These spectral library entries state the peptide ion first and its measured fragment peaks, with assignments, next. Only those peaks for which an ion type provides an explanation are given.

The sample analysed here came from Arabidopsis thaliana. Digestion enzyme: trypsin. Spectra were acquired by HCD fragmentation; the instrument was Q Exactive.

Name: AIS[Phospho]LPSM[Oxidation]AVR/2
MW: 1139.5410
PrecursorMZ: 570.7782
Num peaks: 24
157.134 32 a2
175.119 5 y1
185.128 15 b2
254.150 24 b3-H3PO4
306.677 1 y6-CH4SO++
338.676 17 y6++
345.225 2 y3
352.127 9 b3
367.234 26 b4-H3PO4
395.220 1 y7++
429.729 13 y8-H3PO4++
486.270 7 y9-H3PO4++
515.293 1 y5-CH4SO
521.789 44 prec-H3PO4++
579.292 4 y5
612.346 29 y6-CH4SO
658.336 1 y6-H2O
676.345 100 y6
725.431 3 y7-CH4SO
789.429 7 y7
858.450 15 y8-H3PO4
868.465 1 b9-H3PO4
892.430 2 y8-CH4SO
956.428 14 y8
Probability correct: 99%

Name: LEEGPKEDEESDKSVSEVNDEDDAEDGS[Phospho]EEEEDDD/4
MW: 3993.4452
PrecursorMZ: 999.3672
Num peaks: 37
342.093 26 int DED-H2O
346.089 19 y3-H2O
360.104 23 int DED
364.099 46 y3
475.131 19 y4-H2O
493.142 20 y4
622.184 21 y5
778.341 11 b14-H2O++
787.352 13 b14++
827.870 27 b15-H2O++
836.881 62 b15++
859.359 14 b23+++
871.394 11 b16-H2O++
871.892 16 b16-NH3++
880.393 33 b16++
883.040 12 b24+++
935.912 22 b17-H2O++
944.916 100 b17++
974.886 41 prec-H3PO4++++
985.449 30 b18-H2O++
994.451 100 b18++
1027.453 14 b9
1051.472 49 b19++
1104.297 11 y9
1108.989 52 b20++
1121.336 11 y10-H3PO4
1156.501 22 b10
1173.511 27 b21++
1219.318 23 y10
1231.021 27 b22++
1243.537 15 b11
1288.533 54 b23++
1324.059 29 b24++
1348.360 23 y11
1358.568 28 b12
1388.588 31 b25++
1573.629 13 b29-H3PO4++
Probability correct: 99%

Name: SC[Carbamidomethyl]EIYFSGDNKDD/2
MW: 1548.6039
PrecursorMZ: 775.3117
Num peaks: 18
220.075 13 a2
248.070 74 b2
290.081 7 int C[Carbamidomethyl]E
377.113 100 b3
377.166 11 y3
403.164 7 int C[Carbamidomethyl]EI
462.201 11 a4
490.197 42 b4
491.206 17 y4
653.260 14 b5
663.258 24 y6
750.291 46 y7
897.359 50 y8
1043.401 10 y9-NH3
1060.422 98 y9
1173.506 27 y10
1284.530 11 b11-NH3
1302.545 35 y11
Probability correct: 99%

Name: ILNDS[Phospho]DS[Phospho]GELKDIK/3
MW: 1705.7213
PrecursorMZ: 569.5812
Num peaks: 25
199.181 100 a2
227.176 35 b2
228.134 6 int LN
230.078 4 int ND
242.186 5 y2-H2O
260.197 73 y2
341.219 4 b3
375.223 11 y3
503.320 7 y4
531.887 8 y13+++
536.922 13 prec-H3PO4+++
537.257 16 prec-H3PO4+++ isotope
577.261 18 y10-H3PO4++
616.405 8 y5
626.247 4 y10++
634.779 16 y11-H3PO4++
675.281 9 b12-H3PO4++
691.795 57 y12-H3PO4++
724.274 8 b12++
732.277 5 y12-NH3++
740.784 30 y12++
748.338 23 y13-H3PO4++
797.329 14 y13++
797.825 16 y13++ isotope
986.513 5 y9-H3PO4
Probability correct: 99%

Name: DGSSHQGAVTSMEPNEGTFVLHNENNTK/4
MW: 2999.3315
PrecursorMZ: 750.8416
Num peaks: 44
212.103 6 int PN
261.091 7 int ME
330.113 7 int SME-H2O
341.145 4 int EPN
348.122 4 int SME
370.652 4 b8++
420.186 5 b9++
461.705 5 b10-H2O++
470.710 3 b10++
505.221 15 b11-H2O++
514.226 6 b11++
570.742 6 b12-H2O++
571.945 47 y15+++
608.308 3 y10++
612.238 3 b6
614.959 3 y16+++
644.267 8 b13++
687.346 7 y12++
719.333 6 y6
722.282 3 b8-H2O
740.295 16 b8
746.345 4 prec-H2O++++
746.590 5 prec-NH3++++
808.887 10 y14++
839.364 26 b9
848.413 5 y15-H2O++
848.905 8 y15-NH3++
849.407 9 y15-NH3++ isotope
856.392 9 y7
857.413 100 y15++
912.932 12 y16-H2O++
921.935 17 y16++
940.410 8 b10
969.471 10 y8
987.455 9 y17++
1009.437 14 b11-H2O
1027.448 10 b11
1030.969 7 y18++
1068.548 4 y9
1081.498 6 y19++
1140.477 3 b12-H2O
1158.486 3 b12
1215.613 5 y10
1287.523 12 b13
Probability correct: 99%

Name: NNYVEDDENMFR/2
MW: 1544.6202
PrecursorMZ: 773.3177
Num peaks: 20
175.119 14 y1
201.098 6 a2
212.067 19 b2-NH3
229.093 69 b2
322.188 6 y2
364.162 6 a3
375.130 15 b3-NH3
392.156 65 b3
453.228 5 y3
474.199 6 b4-NH3
491.222 10 b4
567.271 10 y4
696.313 13 y5
764.800 10 prec-NH3++
811.342 15 y6
926.368 30 y7
1037.401 11 y8-H2O
1055.410 100 y8
1154.479 85 y9
1317.542 38 y10
Probability correct: 99%